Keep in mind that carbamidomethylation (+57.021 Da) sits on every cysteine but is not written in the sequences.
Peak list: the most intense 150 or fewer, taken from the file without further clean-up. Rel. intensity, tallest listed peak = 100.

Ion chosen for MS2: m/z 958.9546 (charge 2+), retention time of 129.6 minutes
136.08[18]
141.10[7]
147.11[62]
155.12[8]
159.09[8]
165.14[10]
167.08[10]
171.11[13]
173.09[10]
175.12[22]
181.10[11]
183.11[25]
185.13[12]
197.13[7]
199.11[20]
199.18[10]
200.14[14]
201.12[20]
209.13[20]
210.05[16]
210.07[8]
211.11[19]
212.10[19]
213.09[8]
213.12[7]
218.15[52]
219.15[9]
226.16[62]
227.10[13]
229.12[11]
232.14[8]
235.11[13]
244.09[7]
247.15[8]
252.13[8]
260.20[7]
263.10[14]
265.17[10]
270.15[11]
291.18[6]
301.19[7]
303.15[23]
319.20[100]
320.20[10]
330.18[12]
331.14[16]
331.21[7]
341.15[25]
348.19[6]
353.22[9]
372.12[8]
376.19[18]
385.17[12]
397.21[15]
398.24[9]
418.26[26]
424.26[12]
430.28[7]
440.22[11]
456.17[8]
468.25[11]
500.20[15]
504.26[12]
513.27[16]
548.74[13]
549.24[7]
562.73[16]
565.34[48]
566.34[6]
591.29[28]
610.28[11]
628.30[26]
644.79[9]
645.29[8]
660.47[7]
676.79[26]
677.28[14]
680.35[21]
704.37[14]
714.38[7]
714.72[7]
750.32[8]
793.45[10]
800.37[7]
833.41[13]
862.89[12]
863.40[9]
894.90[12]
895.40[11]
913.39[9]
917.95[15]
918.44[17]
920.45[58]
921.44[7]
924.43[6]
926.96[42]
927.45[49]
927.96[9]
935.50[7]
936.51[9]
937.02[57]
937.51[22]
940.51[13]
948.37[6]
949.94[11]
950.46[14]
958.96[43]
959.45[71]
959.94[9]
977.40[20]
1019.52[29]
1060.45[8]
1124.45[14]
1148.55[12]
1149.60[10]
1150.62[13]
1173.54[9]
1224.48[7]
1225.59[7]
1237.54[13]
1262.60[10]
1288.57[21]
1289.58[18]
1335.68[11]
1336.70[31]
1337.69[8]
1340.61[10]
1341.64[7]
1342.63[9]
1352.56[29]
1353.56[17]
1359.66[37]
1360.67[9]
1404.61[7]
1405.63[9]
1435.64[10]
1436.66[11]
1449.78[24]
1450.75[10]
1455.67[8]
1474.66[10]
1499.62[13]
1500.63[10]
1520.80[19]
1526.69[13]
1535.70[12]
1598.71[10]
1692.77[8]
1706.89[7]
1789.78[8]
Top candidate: KPTADDSM(+15.99)DFLDFVTAK
Confidence in the match: very high
Competing matches: n/a
PTMs: oxidation on M8
Monoisotopic mass: 1915.8873 Da
Precursor error: +3.8 ppm
Organism: Caenorhabditis elegans
Observed mass: 1915.895 Da
Matched peaks: 147.11: y1 | 200.14: y2-H2O | 201.12: y2-NH3 | 209.13: b2-NH3 | 218.15: y2 | 219.15: y2 13C | 226.16: b2 | 252.13: PTA-H2O internal | 270.15: PTA internal | 301.19: y3-H2O | 319.20: y3 | 320.20: y3 13C | 330.18: FVT-H2O internal | 348.19: FVT internal | 376.19: DFL internal | 385.17: PTAD internal | 398.24: b4 | 418.26: y4 | 500.20: PTADD internal | 513.27: b5 | 562.73: b10++ | 565.34: y5 | 566.34: y5 13C | 610.28: b6-H2O | 628.30: b6 | 676.79: b12++ | 680.35: y6 | 750.32: b13++ | 793.45: y7 | 894.90: y16++ | 895.40: y16++ 13C | 913.39: b9-CH4SO | 926.96: p-CH4SO++ | 940.51: y8 | 949.94: p-H2O++ | 977.40: b9 | 1124.45: b10 | 1173.54: b11-CH4SO | 1237.54: b11 | 1288.57: b12-CH4SO | 1289.58: b12-CH4SO 13C | 1352.56: b12 | 1353.56: b12 13C | 1404.61: y12 | 1435.64: b13-CH4SO | 1455.67: y13-CH4SO | 1499.62: b13 | 1500.63: b13 13C | 1598.71: b14

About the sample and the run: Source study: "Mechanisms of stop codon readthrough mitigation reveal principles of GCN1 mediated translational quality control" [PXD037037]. Species in the dataset: Caenorhabditis elegans and Homo sapiens. Protease: trypsin. These are HCD spectra acquired on Q Exactive HF.